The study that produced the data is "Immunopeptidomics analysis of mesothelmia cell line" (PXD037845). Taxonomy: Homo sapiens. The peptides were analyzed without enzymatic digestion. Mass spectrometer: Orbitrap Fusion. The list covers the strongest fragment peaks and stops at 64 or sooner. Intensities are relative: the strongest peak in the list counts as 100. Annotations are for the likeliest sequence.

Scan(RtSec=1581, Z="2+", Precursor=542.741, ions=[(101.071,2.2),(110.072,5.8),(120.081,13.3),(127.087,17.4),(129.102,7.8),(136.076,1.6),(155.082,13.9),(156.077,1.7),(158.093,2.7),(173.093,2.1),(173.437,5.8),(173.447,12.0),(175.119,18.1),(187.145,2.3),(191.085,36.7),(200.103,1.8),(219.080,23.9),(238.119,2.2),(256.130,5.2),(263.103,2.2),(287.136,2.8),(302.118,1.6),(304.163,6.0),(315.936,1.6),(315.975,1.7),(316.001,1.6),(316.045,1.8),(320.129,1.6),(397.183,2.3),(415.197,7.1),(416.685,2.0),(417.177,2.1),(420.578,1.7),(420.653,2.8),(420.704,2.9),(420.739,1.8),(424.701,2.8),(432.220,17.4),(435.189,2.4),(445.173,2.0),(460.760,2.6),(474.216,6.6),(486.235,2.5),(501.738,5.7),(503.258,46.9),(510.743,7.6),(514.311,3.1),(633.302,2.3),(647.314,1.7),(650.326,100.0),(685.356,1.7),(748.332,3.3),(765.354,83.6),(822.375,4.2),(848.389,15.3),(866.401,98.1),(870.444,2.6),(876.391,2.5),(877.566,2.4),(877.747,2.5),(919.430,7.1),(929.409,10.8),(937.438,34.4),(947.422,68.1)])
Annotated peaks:
* 650.326 = y5
* 866.401 = y7
* 765.354 = y6
* 503.258 = y4
* 191.085 = a2
* 937.438 = y8
* 219.080 = b2
* 175.119 = y1
* 432.220 = y3
* 848.389 = y7-18
* 155.082 = b2-64
* 120.081 = F immonium
* 510.743 = parent-64(2+)
* 415.197 = y3-17
* 919.430 = y8-18
* 304.163 = y2
* 256.130 = b3-64
* 748.332 = y6-17
* 287.136 = y2-17
* 424.701 = y7-18(2+)
* 158.093 = y1-17
* 486.235 = y4-17
* 435.189 = ATDF internal
* 633.302 = y5-17
* 263.103 = DF internal
* 101.071 = Q immonium
* 173.093 = AT internal
* 200.103 = AQ internal
* 320.129 = b3
* 302.118 = b3-18
Shortlist:
1) M(+15.99)ATDFAQER (very strong)
Mods: oxidation on M1 | Explained intensity: 74% | Residues whose order the peaks leave open: none